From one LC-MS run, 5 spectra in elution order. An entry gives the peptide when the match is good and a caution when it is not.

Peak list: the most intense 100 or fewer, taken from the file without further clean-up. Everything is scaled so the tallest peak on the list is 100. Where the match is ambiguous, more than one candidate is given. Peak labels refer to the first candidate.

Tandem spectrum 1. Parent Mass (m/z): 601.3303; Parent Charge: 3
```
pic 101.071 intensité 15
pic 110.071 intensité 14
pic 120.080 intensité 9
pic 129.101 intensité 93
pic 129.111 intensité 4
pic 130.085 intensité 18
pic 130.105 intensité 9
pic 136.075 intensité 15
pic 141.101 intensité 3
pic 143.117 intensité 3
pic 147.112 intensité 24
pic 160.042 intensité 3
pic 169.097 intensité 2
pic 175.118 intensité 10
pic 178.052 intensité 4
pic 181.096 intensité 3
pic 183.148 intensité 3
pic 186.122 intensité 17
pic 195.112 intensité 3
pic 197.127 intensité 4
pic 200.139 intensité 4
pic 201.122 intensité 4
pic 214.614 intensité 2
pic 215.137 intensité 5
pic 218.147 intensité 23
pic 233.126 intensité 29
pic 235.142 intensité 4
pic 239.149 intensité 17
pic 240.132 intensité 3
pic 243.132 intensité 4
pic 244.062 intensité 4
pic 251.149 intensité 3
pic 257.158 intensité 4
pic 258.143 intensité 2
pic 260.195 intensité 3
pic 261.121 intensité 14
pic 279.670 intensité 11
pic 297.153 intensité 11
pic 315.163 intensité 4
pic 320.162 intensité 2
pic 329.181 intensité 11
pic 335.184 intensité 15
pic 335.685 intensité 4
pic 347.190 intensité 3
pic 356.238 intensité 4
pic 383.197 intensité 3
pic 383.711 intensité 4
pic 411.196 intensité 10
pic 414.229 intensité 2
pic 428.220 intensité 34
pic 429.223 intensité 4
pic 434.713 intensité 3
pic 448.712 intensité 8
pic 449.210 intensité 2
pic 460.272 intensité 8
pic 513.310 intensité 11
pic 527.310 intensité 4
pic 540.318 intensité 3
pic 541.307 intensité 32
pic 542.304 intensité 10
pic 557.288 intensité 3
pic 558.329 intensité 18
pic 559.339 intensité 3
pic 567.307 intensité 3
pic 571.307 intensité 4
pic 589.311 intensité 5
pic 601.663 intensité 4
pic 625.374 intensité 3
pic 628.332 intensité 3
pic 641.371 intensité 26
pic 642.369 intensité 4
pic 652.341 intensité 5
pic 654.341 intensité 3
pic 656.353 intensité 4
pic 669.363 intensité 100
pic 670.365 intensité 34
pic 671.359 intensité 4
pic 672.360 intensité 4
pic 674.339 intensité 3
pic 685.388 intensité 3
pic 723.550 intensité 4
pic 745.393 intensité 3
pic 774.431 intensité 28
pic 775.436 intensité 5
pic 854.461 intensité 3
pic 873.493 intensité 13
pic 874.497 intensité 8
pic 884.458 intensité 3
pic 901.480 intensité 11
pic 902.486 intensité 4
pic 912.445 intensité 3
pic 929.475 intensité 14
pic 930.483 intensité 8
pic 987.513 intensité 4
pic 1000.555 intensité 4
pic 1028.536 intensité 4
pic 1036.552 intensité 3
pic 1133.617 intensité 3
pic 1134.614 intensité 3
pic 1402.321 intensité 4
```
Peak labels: [(147.112, "y1 +K"), (218.147, "y2 +A"), (347.190, "y3 +E"), (460.272, "y4 +L"), (589.311, "y5 +E"), (774.431, "y7 +GK"), (873.493, "y8 +V"), (1036.552, "y9 +Y"), (1133.617, "y10 +P"), (567.307, "y10++"), (745.393, "y13++ +DLQ"), (428.220, "b3 +(+57.02)-VRD"), (214.614, "b3++"), (541.307, "b4 +L"), (669.363, "b5 +Q"), (335.184, "b5++"), (383.711, "b6++ +P"), (929.475, "b7 +Y"), (1028.536, "b8 +V"), (130.085, "y1-NH3"), (200.139, "y2-H2O"), (201.122, "y2-NH3"), (329.181, "y3-H2O"), (571.307, "y5-H2O"), (411.196, "b3-NH3"), (652.341, "b5-NH3"), (912.445, "b7-NH3"), (129.101, "a1"), (513.310, "a4"), (641.371, "a5"), (901.480, "prec++"), (186.122, "int. GK"), (215.137, "int. EL-CO"), (233.126, "int. PY-CO"), (240.132, "int. KE-H2O"), (243.132, "int. EL"), (258.143, "int. KE"), (261.121, "int. PY"), (297.153, "int. GKE-H2O"), (315.163, "int. GKE"), (414.229, "int. VGKE"), (674.339, "int. PYVGKE"), (101.071, "immonium Q"), (129.111, "immonium R"), (136.075, "immonium Y"), (130.105, "a1 13C"), (335.685, "b5++ 13C"), (429.223, "b3 13C"), (642.369, "a5 13C"), (670.365, "b5 13C"), (775.436, "y7 13C"), (874.497, "y8 13C"), (930.483, "b7 13C"), (1134.614, "y10 13C")]
Best match: (+57.02)-VRDLQPYVGKELEAK (confidence 0.70) / anything else (confidence 0.30)

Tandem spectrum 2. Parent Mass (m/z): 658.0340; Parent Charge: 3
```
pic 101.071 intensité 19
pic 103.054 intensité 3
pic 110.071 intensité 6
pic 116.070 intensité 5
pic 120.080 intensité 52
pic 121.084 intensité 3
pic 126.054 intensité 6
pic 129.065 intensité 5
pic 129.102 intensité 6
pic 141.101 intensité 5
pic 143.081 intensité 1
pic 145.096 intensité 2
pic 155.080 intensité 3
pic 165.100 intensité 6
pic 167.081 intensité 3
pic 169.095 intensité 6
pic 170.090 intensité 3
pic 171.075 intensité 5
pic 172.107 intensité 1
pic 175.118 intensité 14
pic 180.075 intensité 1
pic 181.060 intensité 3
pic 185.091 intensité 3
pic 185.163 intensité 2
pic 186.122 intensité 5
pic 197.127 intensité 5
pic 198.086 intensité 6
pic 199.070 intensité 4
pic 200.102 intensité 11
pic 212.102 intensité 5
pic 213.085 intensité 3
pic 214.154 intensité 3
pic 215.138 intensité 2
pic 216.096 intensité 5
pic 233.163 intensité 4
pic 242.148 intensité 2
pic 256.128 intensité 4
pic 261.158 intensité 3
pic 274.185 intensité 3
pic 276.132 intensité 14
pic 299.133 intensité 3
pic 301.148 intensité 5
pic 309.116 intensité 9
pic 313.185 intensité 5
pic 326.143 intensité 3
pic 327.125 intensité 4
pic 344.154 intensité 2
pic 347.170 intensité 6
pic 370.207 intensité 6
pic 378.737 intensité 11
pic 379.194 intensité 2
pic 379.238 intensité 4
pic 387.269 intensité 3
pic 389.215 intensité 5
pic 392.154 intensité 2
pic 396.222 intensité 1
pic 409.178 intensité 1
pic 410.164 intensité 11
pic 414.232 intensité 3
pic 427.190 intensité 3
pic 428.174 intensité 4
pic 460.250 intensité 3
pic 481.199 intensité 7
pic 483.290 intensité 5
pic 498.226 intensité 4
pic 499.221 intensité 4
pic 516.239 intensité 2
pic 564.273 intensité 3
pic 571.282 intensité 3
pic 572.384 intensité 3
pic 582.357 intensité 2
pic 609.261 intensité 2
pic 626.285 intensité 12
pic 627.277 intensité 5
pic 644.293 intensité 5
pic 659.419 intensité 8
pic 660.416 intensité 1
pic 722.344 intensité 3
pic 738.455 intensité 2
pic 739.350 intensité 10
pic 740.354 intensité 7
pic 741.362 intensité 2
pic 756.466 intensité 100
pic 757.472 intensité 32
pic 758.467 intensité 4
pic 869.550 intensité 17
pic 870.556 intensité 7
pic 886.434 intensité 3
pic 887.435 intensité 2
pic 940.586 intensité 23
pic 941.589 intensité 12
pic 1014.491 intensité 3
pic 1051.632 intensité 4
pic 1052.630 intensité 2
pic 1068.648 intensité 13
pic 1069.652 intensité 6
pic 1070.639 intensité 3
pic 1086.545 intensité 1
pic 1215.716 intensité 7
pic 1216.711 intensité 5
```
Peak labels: [(175.118, "y1 +R"), (274.185, "y2 +V"), (387.269, "y3 +L"), (572.384, "y4 +K(+57.02)"), (756.466, "y6 +PS"), (378.737, "y6++"), (869.550, "y7 +L"), (940.586, "y8 +A"), (1068.648, "y9 +Q"), (1215.716, "y10 +F"), (216.096, "b2 +QS"), (344.154, "b3 +Q"), (516.239, "b5 +TA"), (644.293, "b6 +Q"), (738.455, "y6-H2O"), (198.086, "b2-H2O"), (199.070, "b2-NH3"), (326.143, "b3-H2O"), (327.125, "b3-NH3"), (427.190, "b4-H2O"), (428.174, "b4-NH3"), (498.226, "b5-H2O"), (626.285, "b6-H2O"), (886.434, "b8-H2O"), (1014.491, "b9-H2O"), (101.071, "a1"), (167.081, "int. PS-H2O"), (172.107, "int. AQ-CO"), (185.091, "int. PS"), (200.102, "int. AQ"), (214.154, "int. QL-CO"), (233.163, "int. LF-CO"), (242.148, "int. QL"), (261.158, "int. LF"), (276.132, "int. FQ"), (301.148, "int. QTA"), (313.185, "int. AQL"), (347.170, "int. FQA"), (370.207, "int. PSK(+57.02)"), (389.215, "int. QLF"), (414.232, "int. TAQL"), (460.250, "int. AQLF"), (483.290, "int. LPSK(+57.02)"), (582.357, "int. PSK(+57.02)LV"), (120.080, "immonium F"), (121.084, "immonium F 13C"), (379.238, "y6++ 13C"), (757.472, "y6 13C"), (870.556, "y7 13C"), (887.435, "b8-H2O 13C"), (941.589, "y8 13C"), (1069.652, "y9 13C"), (1216.711, "y10 13C")]
Best match: QSQTAQLFQALPSK(+57.02)LVR (confidence 0.90)
Modifications: carbamidomethylation on K14
Taxon: Streptomyces coelicolor
Residues the ladder does not order: Q1-S2, T4-A5, P12-S13

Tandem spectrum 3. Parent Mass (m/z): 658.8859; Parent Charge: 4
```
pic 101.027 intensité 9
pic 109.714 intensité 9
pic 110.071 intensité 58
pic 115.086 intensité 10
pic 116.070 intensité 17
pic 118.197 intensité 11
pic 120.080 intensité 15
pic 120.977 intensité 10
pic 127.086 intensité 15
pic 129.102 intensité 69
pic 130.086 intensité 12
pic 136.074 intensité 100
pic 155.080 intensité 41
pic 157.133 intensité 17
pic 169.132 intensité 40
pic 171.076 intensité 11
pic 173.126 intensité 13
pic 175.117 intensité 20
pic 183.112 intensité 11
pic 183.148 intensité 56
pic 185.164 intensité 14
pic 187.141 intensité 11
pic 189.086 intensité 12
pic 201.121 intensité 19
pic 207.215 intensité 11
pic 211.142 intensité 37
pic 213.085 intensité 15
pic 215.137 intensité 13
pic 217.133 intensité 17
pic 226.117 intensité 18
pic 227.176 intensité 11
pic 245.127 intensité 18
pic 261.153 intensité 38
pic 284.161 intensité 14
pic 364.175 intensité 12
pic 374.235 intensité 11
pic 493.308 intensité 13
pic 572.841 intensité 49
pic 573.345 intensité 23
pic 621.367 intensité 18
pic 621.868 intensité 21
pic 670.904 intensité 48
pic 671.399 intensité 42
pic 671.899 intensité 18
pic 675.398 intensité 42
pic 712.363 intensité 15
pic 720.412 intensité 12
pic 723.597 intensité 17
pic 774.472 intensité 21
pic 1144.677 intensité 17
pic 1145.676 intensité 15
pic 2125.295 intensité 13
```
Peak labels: [(261.153, "y2 +NK"), (374.235, "y3 +I"), (675.398, "y6 +TSL"), (774.472, "y7 +V"), (155.080, "b2 +GP"), (226.117, "b3 +A"), (1144.677, "b11"), (572.841, "b11++"), (621.367, "b12++ +P"), (670.904, "b13++ +V"), (129.102, "y1-H2O"), (130.086, "y1-NH3"), (217.133, "b5-H2O++"), (127.086, "a2"), (171.076, "int. TS-H2O"), (173.126, "int. VT-CO"), (183.112, "int. VT-H2O"), (183.148, "int. PL-CO"), (189.086, "int. TS"), (201.121, "int. VT"), (211.142, "int. PL"), (213.085, "int. DP"), (136.074, "immonium Y"), (573.345, "b11++ 13C"), (621.868, "b12++ 13C"), (1145.676, "b11 13C")]
Best match: GPAPKRPVIIDPVYGSPLVTSLINK as its M+1 isotope (confidence 0.90)
Modifications: none
Taxon: Streptomyces coelicolor
Residues the ladder does not order: G1-P2, P4-D11, Y14-L18, T20-L22, N24-K25

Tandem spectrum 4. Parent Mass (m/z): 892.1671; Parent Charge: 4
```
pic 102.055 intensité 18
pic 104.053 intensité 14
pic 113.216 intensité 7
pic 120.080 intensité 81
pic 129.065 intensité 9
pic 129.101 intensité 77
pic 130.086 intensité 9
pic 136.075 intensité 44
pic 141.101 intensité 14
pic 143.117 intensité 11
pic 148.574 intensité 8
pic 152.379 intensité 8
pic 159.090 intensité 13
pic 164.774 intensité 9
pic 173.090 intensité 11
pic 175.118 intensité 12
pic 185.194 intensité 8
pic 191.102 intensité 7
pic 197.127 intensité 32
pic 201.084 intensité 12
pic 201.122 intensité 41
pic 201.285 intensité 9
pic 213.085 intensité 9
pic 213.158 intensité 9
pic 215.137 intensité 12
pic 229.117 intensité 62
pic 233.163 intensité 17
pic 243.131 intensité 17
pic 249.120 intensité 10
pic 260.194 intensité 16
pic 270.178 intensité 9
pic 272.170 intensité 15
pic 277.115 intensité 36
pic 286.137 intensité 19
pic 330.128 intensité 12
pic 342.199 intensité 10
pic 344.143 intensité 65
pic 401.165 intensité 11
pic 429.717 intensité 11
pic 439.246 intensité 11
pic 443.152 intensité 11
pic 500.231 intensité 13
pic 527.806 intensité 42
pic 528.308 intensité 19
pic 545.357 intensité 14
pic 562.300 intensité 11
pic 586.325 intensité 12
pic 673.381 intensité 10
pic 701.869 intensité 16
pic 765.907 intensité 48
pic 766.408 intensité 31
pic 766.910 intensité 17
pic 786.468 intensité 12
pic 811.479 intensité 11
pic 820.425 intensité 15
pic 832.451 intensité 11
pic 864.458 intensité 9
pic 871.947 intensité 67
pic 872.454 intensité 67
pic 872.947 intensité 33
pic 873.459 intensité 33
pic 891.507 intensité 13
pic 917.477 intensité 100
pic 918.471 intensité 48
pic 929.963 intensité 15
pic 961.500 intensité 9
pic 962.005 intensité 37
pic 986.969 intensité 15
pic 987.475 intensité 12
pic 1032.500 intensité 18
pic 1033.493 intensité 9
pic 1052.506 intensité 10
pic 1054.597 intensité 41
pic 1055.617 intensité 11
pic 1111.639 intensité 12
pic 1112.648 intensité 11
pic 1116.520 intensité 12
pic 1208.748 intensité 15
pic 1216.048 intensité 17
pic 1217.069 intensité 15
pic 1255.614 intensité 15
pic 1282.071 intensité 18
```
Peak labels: [(786.468, "y7"), (765.907, "y14++"), (871.947, "y16++ +PD"), (986.969, "y18++ +DD"), (1216.048, "y22++"), (229.117, "b2 +ID"), (344.143, "b3 +D"), (129.101, "y1-H2O"), (130.086, "y1-NH3"), (201.122, "a2"), (270.178, "int. LGV"), (286.137, "int. DLG"), (330.128, "int. AEE"), (401.165, "int. DDLG"), (102.055, "immonium E"), (104.053, "immonium M"), (120.080, "immonium F"), (766.408, "y14++ 13C"), (766.910, "y14++ 13C2"), (872.454, "y16++ 13C"), (987.475, "y18++ 13C")]
Best match: IDDLGVLFEMAEEEDDPDTRAEAESELAAVRK as its M+2 isotope (confidence 0.60) / anything else (confidence 0.40)

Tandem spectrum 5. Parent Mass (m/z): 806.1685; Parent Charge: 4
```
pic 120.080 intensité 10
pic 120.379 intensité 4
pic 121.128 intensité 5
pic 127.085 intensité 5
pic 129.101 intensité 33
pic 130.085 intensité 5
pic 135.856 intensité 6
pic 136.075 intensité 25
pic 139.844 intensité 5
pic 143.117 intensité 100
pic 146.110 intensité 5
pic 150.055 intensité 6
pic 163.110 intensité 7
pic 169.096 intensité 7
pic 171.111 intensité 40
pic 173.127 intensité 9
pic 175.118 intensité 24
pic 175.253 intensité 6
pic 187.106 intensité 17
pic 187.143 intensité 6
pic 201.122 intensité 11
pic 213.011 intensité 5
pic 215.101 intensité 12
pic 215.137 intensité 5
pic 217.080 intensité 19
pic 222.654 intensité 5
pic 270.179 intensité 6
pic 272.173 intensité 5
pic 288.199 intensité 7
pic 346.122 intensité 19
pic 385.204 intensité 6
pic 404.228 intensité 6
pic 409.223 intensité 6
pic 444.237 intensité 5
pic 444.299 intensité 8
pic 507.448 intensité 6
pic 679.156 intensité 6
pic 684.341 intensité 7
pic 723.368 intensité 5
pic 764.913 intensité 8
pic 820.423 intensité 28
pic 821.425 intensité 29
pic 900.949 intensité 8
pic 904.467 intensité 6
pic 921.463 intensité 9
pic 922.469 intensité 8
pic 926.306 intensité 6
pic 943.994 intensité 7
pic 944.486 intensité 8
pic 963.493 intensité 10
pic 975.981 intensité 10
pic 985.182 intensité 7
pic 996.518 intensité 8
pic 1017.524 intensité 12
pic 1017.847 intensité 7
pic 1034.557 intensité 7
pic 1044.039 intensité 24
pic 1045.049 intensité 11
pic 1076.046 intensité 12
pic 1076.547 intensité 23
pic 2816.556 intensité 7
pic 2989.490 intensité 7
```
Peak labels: [(175.118, "y1 +R"), (288.199, "y2 +L"), (444.299, "y3 +R"), (222.654, "y3++"), (764.913, "y13++"), (975.981, "y17++"), (1076.046, "y19++ +SL"), (1017.524, "y27+++"), (171.111, "b2 +AV"), (270.179, "b3 +V"), (385.204, "b4 +D"), (1044.039, "y19-CH4SO++"), (143.117, "a2"), (346.122, "int. SEE"), (1076.547, "y19++ 13C")]
Best match: AVVDVSEELKSLSSTM(+15.99)ESIEAVLDLDRLR as its M+1 isotope (confidence 0.90)
Modifications: oxidation on M16
Taxon: Streptomyces coelicolor
Residues the ladder does not order: A1-V2, V5-K10, S11-L12, S13-M16, E17-D26

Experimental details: The sample was taken from Streptomyces coelicolor A3(2). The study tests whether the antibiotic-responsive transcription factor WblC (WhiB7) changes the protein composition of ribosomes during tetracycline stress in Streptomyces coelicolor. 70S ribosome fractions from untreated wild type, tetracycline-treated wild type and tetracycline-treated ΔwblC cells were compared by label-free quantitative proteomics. YEME cultures treated with 0.25 µg/ml tetracycline for 2 h; 70S ribosomes purified by sucrose gradient, urea denatured, reduced, alkylated, trypsin digested, C18 cleaned; nanoLC C18 100 min gradient, Q Exactive HCD, label-free quantification in MaxQuant. Experimental condition: strain: A3(2); material: 70S ribosome fraction; genotype: wild type; treatment: untreated. For digestion, trypsin was used. Run on Q Exactive, fragmented with HCD.